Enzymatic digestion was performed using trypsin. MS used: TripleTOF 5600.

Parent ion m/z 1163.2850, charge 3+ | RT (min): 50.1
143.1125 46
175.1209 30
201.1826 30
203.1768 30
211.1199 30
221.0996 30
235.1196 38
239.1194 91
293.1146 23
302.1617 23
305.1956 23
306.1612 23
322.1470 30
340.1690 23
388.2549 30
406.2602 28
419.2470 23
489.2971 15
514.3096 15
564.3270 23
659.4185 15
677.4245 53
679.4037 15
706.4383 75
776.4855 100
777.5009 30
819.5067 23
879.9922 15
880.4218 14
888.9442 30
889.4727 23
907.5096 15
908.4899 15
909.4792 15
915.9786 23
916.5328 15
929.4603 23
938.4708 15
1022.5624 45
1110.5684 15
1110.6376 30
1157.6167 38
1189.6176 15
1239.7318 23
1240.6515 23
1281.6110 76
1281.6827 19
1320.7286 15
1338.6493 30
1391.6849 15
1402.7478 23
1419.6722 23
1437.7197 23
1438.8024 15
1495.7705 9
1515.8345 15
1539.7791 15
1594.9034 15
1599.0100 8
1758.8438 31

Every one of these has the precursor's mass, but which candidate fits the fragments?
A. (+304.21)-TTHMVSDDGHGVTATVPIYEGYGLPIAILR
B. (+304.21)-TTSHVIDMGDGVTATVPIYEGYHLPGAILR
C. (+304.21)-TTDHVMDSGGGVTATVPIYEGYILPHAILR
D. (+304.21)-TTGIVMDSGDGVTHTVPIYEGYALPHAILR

(+304.21)-TTGIVMDSGDGVTHTVPIYEGYALPHAILR (D). b and y ions matched to peaks: 2 for A, 3 for B, 6 for C and 20 for D.

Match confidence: 0.99
Peaks accounted for: 175.1209 [y1], 235.1196 [internal-PH], 293.1146 [internal-YE], 305.1956 [y5²⁺], 406.2602 [b1], 489.2971 [b2-H2O], 564.3270 [b3], 677.4245 [b4], 706.4383 [y6], 776.4855 [b5], 819.5067 [y7], 888.9442 [b15²⁺], 907.5096 [b6], 929.4603 [b16-H2O²⁺], 938.4708 [b16²⁺], 1022.5624 [b7], 1110.6376 [y10], 1157.6167 [parent-NH3³⁺], 1189.6176 [b20²⁺], 1281.6110 [b10], 1338.6493 [b11], 1391.6849 [b24²⁺], 1402.7478 [y12], 1437.7197 [b12], 1515.8345 [y13], 1594.9034 [y14-H2O], 1758.8438 [b15-H2O]